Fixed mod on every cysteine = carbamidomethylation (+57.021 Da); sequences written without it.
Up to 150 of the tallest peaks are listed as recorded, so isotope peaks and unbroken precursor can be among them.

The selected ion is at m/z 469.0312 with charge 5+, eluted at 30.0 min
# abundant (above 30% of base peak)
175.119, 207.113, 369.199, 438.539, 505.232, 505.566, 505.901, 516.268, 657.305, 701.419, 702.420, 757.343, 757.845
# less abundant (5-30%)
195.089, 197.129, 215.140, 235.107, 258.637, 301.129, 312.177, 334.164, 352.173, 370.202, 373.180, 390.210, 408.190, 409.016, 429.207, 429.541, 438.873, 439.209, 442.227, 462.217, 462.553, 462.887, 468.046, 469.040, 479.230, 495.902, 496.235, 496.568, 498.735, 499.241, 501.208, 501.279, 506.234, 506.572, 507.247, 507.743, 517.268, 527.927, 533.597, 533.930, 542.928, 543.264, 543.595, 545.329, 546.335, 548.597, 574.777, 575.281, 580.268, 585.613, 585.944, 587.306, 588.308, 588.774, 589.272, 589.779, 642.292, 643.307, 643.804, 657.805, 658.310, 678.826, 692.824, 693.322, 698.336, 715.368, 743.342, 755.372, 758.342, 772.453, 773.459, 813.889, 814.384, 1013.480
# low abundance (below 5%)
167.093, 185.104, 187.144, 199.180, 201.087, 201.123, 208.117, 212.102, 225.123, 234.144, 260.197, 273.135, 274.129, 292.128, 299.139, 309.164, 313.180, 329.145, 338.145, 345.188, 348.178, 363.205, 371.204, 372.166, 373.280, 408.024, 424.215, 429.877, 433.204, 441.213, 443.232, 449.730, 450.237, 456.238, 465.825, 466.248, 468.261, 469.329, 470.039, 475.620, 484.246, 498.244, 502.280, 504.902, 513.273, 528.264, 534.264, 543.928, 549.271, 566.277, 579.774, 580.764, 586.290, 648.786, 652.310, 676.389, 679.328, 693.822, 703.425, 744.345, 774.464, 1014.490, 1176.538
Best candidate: RSEKPNWDYHAEIQAFGHR
Confidence: very strong
Modified residues: none | Molecular formula: C104H149N33O30 | Calculated mass: 2340.1148 Da | Explained intensity: 65% | Bond coverage: 14 of 18 | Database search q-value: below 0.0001
Assigned peaks:
m/z 167.093: internal GH-CO
m/z 175.119: y1
m/z 185.104: y3++
m/z 195.089: internal GH
m/z 201.087: internal AE
m/z 212.102: internal PN
m/z 258.637: y4++
m/z 273.135: internal NW-CO
m/z 301.129: internal NW
m/z 312.177: y2
m/z 313.180: y2 isotope
m/z 338.145: internal HAE
m/z 345.188: a3
m/z 348.178: b6-NH3++
m/z 352.173: y3-NH3
m/z 369.199: y3
m/z 370.202: y3 isotope
m/z 371.204: y3 2nd isotope
m/z 372.166: internal YHA
m/z 373.180: b3
m/z 438.539: b10+++
m/z 438.873: b10+++ isotope
m/z 439.209: b10+++ 2nd isotope
m/z 441.213: b7-NH3++
m/z 442.227: internal SEKP
m/z 443.232: internal SEKP isotope
m/z 449.730: b7++
m/z 462.217: b11+++
m/z 462.553: b11+++ isotope
m/z 462.887: b11+++ 2nd isotope
m/z 484.246: b4-NH3
m/z 498.735: b8-NH3++
m/z 499.241: y4-NH3
m/z 501.208: internal YHAE
m/z 501.279: b4
m/z 502.280: b4 isotope
m/z 505.232: b12+++
m/z 505.566: b12+++ isotope
m/z 505.901: b12+++ 2nd isotope
m/z 506.234: b12+++ 3rd isotope
m/z 507.247: b8++
m/z 516.268: y4
m/z 517.268: y4 isotope
m/z 542.928: b13+++
m/z 543.264: b13+++ isotope
m/z 543.595: b13+++ 2nd isotope
m/z 543.928: b13+++ 3rd isotope
m/z 579.774: b9-H2O++
m/z 580.268: b9-NH3++
m/z 580.764: b9-NH3++ isotope
m/z 585.613: b14+++
m/z 585.944: b14+++ isotope
m/z 587.306: y5
m/z 588.308: y5 isotope
m/z 588.774: b9++
m/z 589.272: b9++ isotope
m/z 589.779: b9++ 2nd isotope
m/z 648.786: b10-NH3++
m/z 657.305: b10++
m/z 657.805: b10++ isotope
m/z 658.310: b10++ 2nd isotope
m/z 692.824: b11++
m/z 693.322: b11++ isotope
m/z 693.822: b11++ 2nd isotope
m/z 698.336: y6-NH3
m/z 715.368: y6
m/z 757.343: b12++
m/z 757.845: b12++ isotope
m/z 758.342: b12++ 2nd isotope
m/z 813.889: b13++
m/z 814.384: b13++ isotope
m/z 1013.480: b8
m/z 1014.490: b8 isotope
m/z 1176.538: b9

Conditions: Sample from Homo sapiens. Sample details: strain: HEK293T; material: cells; treatment: paclitaxel (mitotic arrest); time: mitosis; medium: DMEM with 10% fetal bovine serum; extract: anti-FLAG immunoprecipitation, in-gel digest. Digestion was done with trypsin. The peptide ions were fragmented by HCD; the mass spectrometer was Q Exactive HF.